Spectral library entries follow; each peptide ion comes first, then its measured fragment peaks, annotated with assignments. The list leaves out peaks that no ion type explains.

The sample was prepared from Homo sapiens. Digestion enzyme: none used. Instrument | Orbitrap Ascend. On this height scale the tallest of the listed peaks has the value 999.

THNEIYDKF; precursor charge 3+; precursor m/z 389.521
(110.071,99) <imm H>;
(120.081,130) <imm F>;
(136.076,355) <imm Y>;
(221.104,47) <b_2-H2O>;
(239.114,679) <b_2>;
(244.129,155) <internal-DK>;
(277.155,76) <y_2-NH3>;
(294.182,360) <y_2>;
(335.147,67) <b_3-H2O>;
(336.131,50) <b_3-NH3>;
(381.152,38) <internal-HNE>;
(391.197,33) <y_3-H2O>;
(407.194,37) <internal-YDK>;
(409.208,191) <y_3>;
(454.204,149) <a_4>;
(464.189,92) <b_4-H2O>;
(482.200,999) <b_4>;
(554.261,104) <y_4-H2O>;
(572.272,513) <y_4>;
(595.284,54) <b_5>
Estimated confidence: 99%

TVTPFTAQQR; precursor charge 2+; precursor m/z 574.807
(120.081,55) <imm F>;
(158.093,52) <y_1-NH3>;
(173.129,258) <a_2>;
(175.119,35) <y_1>;
(199.108,15) <internal-TP>;
(201.124,121) <b_2>;
(302.171,59) <b_3>;
(375.698,16) <y_6(2+)>;
(415.219,30) <y_7-H2O(2+)>;
(502.273,44) <y_4>;
(603.322,114) <y_5>;
(732.378,17) <y_6-H2O>;
(750.390,116) <y_6>;
(830.413,22) <y_7-NH3>;
(846.431,17) <b_8>;
(847.444,999) <y_7>;
(930.474,99) <y_8-H2O>;
(948.492,585) <y_8>
Estimated confidence: 99%

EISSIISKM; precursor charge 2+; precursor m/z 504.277
(150.058,81) <y_1>;
(173.128,77) <internal-IS-CO>;
(183.113,69) <internal-IS-H2O>;
(201.124,99) <internal-IS>;
(215.139,850) <a_2>;
(216.134,219) <internal-SK>;
(225.123,69) <b_2-H2O>;
(243.134,92) <b_2>;
(278.153,244) <y_2>;
(312.155,122) <b_3-H2O>;
(329.218,76) <internal-ISK>;
(365.185,554) <y_3>;
(399.187,88) <b_4-H2O>;
(401.239,93) <internal-ISSI>;
(478.270,644) <y_4>;
(512.271,85) <b_5-H2O>;
(591.354,299) <y_5>;
(678.387,194) <y_6>;
(765.418,999) <y_7>
Estimated confidence: 99%

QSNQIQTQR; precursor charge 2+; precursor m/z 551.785
(175.119,325) <y_1>;
(198.087,156) <b_2-H2O>;
(199.072,139) <b_2-NH3>;
(313.117,210) <b_3-NH3>;
(330.141,344) <b_3>;
(404.226,598) <y_3>;
(441.176,368) <b_4-NH3>;
(514.274,227) <y_4-H2O>;
(515.260,211) <y_4-NH3>;
(532.284,999) <y_4>;
(645.370,614) <y_5>;
(887.473,748) <y_7>
Estimated confidence: 99%

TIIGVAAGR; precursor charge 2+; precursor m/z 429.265
(175.119,159) <y_1>;
(187.144,934) <a_2>;
(215.140,157) <b_2>;
(303.178,42) <y_3>;
(374.215,143) <y_4>;
(473.284,98) <y_5>;
(530.306,620) <y_6>;
(643.389,999) <y_7>
Estimated confidence: 99%